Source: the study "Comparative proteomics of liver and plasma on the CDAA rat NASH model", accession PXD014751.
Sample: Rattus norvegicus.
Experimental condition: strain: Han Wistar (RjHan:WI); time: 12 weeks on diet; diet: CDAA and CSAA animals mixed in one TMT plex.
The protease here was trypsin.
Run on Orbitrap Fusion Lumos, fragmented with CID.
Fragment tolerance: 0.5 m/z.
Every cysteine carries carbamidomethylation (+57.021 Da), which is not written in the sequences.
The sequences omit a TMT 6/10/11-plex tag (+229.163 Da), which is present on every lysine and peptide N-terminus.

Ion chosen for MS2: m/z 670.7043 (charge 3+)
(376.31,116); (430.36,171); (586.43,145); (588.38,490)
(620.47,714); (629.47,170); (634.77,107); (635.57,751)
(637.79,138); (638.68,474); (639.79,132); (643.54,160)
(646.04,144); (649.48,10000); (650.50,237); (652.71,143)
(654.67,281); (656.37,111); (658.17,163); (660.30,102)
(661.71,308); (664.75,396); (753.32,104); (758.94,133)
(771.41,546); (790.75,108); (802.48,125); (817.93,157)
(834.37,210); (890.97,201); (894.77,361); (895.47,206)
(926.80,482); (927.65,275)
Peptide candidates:
  LSPEDKETM[Oxidation]EK [very high]
Chemical formula: C78[13C]12H151N16[15N]3O29S | Theoretical neutral mass: 2009.0959 Da | Precursor mass error: -2.4 ppm | Share of listed intensity explained: 4% | Bond coverage: 2 of 10 | Measured neutral mass: 2009.091 Da
Peak identities: {"771.41": "b5+", "834.37": "y10++"}